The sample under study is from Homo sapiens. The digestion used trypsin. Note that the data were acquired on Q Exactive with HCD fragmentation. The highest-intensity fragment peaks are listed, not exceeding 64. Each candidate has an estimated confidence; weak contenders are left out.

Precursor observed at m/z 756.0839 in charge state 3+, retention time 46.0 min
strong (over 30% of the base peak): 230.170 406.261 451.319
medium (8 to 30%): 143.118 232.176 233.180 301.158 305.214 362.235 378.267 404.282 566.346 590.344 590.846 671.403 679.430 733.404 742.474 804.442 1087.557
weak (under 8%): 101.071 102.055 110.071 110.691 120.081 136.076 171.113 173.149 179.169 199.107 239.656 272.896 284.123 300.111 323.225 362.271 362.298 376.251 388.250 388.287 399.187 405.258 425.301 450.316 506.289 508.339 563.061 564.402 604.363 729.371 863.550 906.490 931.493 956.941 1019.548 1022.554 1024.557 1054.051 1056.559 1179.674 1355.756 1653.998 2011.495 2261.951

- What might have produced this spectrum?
  - [+304.2071]-TPTEAPADC[+57.0215]RALIDK[+304.2071] (99%)

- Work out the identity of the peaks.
  406.261: b1
451.319: y1
305.214: tag ion
1087.557: b8
733.404: b4
804.442: b5
566.346: y2
378.267: a1
679.430: y3
590.846: y7(2+) 13C
590.344: y7(2+)
863.550: y5
171.113: internal PT-CO
102.055: imm. E
604.363: b3
284.123: internal PAD
388.250: y4-NH3(2+)
1179.674: y7
199.107: internal PT
399.187: internal PTEA